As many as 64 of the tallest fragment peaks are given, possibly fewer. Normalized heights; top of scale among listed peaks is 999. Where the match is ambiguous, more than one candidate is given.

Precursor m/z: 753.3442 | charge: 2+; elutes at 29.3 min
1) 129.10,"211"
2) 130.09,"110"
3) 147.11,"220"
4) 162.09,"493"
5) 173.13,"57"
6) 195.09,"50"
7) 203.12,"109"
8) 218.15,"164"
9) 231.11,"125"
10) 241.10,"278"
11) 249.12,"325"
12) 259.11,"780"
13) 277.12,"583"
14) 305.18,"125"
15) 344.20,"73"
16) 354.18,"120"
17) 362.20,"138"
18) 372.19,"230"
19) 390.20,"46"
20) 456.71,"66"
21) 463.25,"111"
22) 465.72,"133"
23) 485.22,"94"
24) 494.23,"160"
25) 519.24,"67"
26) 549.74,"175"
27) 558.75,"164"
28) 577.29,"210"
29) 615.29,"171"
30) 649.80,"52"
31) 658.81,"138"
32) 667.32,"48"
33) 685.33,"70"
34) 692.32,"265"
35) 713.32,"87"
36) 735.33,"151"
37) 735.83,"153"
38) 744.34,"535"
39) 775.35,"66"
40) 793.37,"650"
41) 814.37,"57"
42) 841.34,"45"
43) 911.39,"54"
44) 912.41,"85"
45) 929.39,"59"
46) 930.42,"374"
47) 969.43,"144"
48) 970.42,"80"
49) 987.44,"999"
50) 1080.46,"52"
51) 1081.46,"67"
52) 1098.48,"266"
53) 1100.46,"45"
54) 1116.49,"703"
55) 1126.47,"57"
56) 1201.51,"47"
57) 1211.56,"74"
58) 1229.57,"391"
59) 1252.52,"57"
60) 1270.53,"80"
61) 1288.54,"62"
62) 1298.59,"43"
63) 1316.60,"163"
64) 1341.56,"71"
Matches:
  (ac)-FSIEGHTDNTGSAK: favoured
Ion assignments:
1) 129.10,"211" y1-H2O
2) 130.09,"110" y1-NH3
3) 147.11,"220" y1
4) 162.09,"493" a1
5) 173.13,"57" none
6) 195.09,"50" int GH
7) 203.12,"109" none
8) 218.15,"164" y2
9) 231.11,"125" none
10) 241.10,"278" none
11) 249.12,"325" a2
12) 259.11,"780" b2-H2O
13) 277.12,"583" b2
14) 305.18,"125" y3
15) 344.20,"73" y4-H2O
16) 354.18,"120" none
17) 362.20,"138" y4
18) 372.19,"230" b3-H2O
19) 390.20,"46" b3
20) 456.71,"66" y9-H2O++
21) 463.25,"111" y5
22) 465.72,"133" y9++
23) 485.22,"94" y10-H2O++
24) 494.23,"160" y10++
25) 519.24,"67" b4
26) 549.74,"175" y11-H2O++
27) 558.75,"164" y11++
28) 577.29,"210" y6
29) 615.29,"171" y12++
30) 649.80,"52" y13-H2O++
31) 658.81,"138" y13++
32) 667.32,"48" none
33) 685.33,"70" a6
34) 692.32,"265" y7
35) 713.32,"87" b6
36) 735.33,"151" none
37) 735.83,"153" none
38) 744.34,"535" precursor-H2O++
39) 775.35,"66" y8-H2O
40) 793.37,"650" y8
41) 814.37,"57" b7
42) 841.34,"45" none
43) 911.39,"54" b8-H2O
44) 912.41,"85" y9-H2O
45) 929.39,"59" b8
46) 930.42,"374" y9
47) 969.43,"144" y10-H2O
48) 970.42,"80" y10-NH3
49) 987.44,"999" y10
50) 1080.46,"52" none
51) 1081.46,"67" none
52) 1098.48,"266" y11-H2O
53) 1100.46,"45" none
54) 1116.49,"703" y11
55) 1126.47,"57" b10-H2O
56) 1201.51,"47" b11
57) 1211.56,"74" y12-H2O
58) 1229.57,"391" y12
59) 1252.52,"57" none
60) 1270.53,"80" b12-H2O
61) 1288.54,"62" b12
62) 1298.59,"43" y13-H2O
63) 1316.60,"163" y13
64) 1341.56,"71" b13-H2O

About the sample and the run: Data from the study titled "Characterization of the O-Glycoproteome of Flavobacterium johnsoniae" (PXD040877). The sample derives from Flavobacterium johnsoniae UW101. Sample details: strain: UW101; extract: SDS-PAGE gel bands, trypsin digest. Digestion was done with trypsin. The measurements were made on Orbitrap Fusion Lumos.